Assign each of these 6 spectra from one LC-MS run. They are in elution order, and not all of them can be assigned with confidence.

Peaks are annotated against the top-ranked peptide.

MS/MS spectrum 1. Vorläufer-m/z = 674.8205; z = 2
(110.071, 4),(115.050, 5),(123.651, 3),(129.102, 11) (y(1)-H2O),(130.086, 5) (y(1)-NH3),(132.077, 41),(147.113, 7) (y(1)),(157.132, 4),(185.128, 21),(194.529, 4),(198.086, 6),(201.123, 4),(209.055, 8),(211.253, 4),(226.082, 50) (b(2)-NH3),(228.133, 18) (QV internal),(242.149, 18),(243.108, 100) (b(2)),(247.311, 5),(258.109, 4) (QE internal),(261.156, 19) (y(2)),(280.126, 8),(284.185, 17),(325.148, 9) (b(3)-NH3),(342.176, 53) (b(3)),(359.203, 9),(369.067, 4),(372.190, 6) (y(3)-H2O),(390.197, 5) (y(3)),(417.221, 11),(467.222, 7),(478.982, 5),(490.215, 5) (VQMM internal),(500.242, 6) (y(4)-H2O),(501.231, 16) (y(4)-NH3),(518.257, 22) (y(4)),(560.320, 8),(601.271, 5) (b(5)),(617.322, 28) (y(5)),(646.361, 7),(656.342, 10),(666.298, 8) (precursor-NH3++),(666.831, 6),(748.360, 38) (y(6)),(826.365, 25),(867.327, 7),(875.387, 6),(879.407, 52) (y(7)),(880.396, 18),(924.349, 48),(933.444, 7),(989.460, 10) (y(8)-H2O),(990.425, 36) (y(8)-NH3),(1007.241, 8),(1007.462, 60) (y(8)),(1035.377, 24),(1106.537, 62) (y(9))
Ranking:
1) NQVQMMVQENK (99%)
Formula: C54H93N17O19S2
Backbone bonds with an ion: 9 of 10
Source protein: Kinesin-like protein KIF27 (KIF27, Q86VH2)

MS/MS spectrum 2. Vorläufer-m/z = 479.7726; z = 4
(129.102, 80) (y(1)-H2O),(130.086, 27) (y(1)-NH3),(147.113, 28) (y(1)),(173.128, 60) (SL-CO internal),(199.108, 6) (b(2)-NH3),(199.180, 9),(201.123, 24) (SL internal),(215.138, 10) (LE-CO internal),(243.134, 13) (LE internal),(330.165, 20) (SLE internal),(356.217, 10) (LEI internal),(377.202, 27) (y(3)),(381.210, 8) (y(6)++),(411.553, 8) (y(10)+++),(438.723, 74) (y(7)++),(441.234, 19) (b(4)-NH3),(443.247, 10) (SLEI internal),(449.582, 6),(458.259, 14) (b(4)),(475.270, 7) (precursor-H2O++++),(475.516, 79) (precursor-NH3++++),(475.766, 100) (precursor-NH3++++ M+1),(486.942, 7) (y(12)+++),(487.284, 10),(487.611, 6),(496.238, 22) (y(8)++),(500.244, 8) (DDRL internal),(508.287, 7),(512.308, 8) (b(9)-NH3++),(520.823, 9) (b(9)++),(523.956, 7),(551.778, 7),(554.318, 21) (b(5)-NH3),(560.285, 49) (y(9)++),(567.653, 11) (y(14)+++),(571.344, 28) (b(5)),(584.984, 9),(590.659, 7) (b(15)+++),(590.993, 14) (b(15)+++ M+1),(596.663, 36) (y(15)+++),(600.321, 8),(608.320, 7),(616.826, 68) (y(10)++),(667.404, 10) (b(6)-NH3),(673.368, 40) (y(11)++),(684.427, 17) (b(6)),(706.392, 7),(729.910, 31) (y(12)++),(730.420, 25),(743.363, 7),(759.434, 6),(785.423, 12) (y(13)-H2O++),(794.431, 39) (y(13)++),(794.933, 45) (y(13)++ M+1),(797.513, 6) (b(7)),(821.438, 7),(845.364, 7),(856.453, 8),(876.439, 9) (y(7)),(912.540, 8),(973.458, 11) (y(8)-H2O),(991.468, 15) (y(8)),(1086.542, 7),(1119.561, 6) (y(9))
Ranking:
1) KSLEILLKDDRLDTEK (99%)
Formula: C83H146N22O29
Backbone bonds with an ion: 12 of 15
Source protein: TBC1 domain family member 7 (TBC1D7, Q9P0N9)

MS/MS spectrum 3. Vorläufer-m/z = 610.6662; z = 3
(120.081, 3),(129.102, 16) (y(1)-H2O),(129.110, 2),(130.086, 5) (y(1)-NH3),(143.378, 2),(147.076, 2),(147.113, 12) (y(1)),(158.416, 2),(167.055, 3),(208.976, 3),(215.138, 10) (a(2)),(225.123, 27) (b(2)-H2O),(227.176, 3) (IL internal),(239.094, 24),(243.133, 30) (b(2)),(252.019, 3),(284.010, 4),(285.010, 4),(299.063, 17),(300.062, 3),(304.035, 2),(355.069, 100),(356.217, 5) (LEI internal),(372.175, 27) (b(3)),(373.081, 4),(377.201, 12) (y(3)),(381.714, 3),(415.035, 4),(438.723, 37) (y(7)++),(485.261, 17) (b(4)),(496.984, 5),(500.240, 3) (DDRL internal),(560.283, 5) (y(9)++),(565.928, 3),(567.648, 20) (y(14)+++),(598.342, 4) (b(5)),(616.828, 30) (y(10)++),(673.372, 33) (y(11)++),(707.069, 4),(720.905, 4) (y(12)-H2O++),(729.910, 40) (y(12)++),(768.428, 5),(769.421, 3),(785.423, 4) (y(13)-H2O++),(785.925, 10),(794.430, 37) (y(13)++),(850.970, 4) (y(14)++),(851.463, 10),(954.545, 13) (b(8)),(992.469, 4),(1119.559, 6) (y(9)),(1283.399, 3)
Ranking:
1) (ac)-SLEILLKDDRLDTEK (99%)
Formula: C79H136N20O29
Backbone bonds with an ion: 9 of 14
Source protein: TBC1 domain family member 7 (TBC1D7, Q9P0N9)

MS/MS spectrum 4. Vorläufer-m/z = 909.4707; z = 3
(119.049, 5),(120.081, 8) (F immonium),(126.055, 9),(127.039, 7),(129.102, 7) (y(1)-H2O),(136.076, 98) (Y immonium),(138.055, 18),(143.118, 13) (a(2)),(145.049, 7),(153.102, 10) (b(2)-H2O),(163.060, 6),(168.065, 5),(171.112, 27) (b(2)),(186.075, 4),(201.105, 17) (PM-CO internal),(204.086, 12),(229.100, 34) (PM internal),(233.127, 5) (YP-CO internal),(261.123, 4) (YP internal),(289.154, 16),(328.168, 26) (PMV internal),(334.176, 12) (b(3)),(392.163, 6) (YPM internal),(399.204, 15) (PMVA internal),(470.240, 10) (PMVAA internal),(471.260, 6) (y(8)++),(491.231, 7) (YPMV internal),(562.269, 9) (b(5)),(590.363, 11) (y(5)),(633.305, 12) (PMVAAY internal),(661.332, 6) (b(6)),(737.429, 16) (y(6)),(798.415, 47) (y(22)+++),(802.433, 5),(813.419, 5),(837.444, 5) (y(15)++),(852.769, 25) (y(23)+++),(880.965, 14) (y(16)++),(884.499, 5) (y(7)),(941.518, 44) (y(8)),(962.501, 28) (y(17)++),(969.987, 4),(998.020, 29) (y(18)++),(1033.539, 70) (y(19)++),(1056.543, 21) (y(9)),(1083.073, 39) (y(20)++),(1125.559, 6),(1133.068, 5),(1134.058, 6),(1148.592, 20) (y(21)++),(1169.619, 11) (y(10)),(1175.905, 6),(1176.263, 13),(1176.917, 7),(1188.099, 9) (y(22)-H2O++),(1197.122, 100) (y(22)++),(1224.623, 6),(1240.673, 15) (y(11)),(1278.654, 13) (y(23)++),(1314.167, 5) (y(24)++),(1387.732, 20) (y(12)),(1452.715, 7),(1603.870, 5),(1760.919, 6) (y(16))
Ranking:
1) VAYPMVAAYSASKFALDGFFSSIRK (99%)
Formula: C128H192N30O34S
Backbone bonds with an ion: 18 of 24
Source protein: 11-beta-hydroxysteroid dehydrogenase 1 (HSD11B1, P28845)

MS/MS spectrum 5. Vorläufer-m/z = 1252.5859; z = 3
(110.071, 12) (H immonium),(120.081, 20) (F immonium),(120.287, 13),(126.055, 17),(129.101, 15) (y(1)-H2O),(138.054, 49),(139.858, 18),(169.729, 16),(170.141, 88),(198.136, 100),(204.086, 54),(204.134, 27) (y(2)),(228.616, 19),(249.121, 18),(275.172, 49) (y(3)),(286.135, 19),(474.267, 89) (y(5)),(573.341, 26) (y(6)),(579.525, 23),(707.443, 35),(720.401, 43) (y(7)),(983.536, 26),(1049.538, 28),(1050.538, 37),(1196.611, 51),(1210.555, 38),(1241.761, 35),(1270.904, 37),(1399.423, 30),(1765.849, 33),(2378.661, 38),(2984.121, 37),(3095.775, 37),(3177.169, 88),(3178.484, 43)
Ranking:
1) VVSHC(cam)LELGAASAHYIAGTMEDM(ox)TFAEQFVAQAGK (35%)
2) VVSHC(cam)LELGAASAHYIAGTM(ox)EDMTFAEQFVAQAGK (25%)

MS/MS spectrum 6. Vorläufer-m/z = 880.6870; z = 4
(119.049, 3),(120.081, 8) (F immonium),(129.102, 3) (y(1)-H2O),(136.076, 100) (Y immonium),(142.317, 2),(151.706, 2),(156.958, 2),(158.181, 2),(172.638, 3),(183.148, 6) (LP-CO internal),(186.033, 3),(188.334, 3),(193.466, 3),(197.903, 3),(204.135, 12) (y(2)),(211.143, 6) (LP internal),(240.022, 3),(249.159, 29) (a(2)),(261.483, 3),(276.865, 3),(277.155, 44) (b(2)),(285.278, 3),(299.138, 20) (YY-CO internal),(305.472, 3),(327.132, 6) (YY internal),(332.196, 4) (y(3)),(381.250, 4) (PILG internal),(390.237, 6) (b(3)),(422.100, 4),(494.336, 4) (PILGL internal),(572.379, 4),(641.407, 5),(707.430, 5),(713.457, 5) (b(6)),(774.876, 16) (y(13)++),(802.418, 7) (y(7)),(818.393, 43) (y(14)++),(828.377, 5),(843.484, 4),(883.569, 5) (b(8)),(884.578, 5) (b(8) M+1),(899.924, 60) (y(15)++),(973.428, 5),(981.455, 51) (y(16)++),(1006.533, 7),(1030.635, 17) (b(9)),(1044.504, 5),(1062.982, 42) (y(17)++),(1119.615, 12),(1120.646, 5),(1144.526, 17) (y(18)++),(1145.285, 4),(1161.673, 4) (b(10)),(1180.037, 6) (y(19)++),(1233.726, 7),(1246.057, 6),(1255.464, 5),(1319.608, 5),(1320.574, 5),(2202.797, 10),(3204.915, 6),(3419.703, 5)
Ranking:
1) YLLPILGLFMAYYYYSANEEFRPEMLQGK (99%)
Formula: C168H243N35O44S2
Backbone bonds with an ion: 15 of 28
Source protein: 11-beta-hydroxysteroid dehydrogenase 1 (HSD11B1, P28845)

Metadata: The sample originates from Homo sapiens. Digested with trypsin. Fragmentation was carried out by HCD.